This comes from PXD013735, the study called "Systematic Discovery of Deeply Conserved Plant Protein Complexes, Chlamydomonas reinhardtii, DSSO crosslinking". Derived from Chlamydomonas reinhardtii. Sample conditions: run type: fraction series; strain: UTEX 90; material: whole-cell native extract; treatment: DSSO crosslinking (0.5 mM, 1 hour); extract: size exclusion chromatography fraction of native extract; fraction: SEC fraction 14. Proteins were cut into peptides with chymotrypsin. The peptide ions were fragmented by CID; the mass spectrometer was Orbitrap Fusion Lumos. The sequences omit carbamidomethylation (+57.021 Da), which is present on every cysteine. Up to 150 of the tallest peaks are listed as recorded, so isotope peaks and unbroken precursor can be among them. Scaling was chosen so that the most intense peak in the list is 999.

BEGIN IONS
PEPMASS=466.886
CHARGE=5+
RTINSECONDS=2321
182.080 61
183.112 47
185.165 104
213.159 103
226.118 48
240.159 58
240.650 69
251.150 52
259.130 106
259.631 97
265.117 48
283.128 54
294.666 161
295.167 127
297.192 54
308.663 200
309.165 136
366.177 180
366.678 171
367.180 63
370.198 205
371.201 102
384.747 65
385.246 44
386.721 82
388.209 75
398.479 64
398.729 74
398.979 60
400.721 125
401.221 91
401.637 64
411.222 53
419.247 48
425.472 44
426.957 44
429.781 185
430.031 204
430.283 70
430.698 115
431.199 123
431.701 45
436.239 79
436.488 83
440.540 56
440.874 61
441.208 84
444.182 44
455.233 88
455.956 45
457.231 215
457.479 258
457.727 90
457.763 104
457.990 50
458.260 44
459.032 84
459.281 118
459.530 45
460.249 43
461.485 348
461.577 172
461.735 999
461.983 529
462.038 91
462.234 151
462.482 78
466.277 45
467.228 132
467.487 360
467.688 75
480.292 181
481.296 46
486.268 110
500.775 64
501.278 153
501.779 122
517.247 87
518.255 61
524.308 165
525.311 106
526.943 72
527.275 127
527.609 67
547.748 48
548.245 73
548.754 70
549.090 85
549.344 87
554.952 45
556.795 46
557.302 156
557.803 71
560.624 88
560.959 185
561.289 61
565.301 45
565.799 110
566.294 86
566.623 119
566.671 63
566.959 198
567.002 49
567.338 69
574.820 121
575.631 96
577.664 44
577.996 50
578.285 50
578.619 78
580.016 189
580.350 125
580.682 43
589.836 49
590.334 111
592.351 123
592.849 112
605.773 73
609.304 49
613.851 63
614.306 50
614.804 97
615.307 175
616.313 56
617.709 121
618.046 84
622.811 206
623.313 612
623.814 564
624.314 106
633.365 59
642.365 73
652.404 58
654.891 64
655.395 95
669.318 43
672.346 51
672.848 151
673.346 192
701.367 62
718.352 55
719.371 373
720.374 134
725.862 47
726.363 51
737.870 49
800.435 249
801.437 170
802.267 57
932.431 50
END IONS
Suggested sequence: TLRDEGRTIAIGKVVKLPKVH
Assignment confidence: probable
Modifications: none
Intensity explained: 9%
Cleavages seen: 6 of 20
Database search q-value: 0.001
Source protein: Tr-type G domain-containing protein (CHLRE_06g284750v5, A0A2K3DPW5)
Peak assignments: 240.650 [y4²⁺]; 297.192 [y5²⁺]; 480.292 [y4]; 481.296 [y4 13C]; 486.268 [b4]; 557.302 [b10²⁺]; 557.803 [b10²⁺ 13C]; 580.016 [b16³⁺]; 580.350 [b16³⁺ 13C]; 580.682 [b16³⁺ 13C2]; 613.851 [b11²⁺]; 615.307 [b5]; 616.313 [b5 13C]; 617.709 [b17³⁺]; 618.046 [b17³⁺ 13C]
Further peaks fit a co-eluting peptide: HLHEVDEAYNKIKTY [z=4] - 182.080 [y1]; 251.150 [b2]; 283.128 [y2]; 388.209 [b3]; 411.222 [y3]; 524.308 [y4]; 652.404 [y5]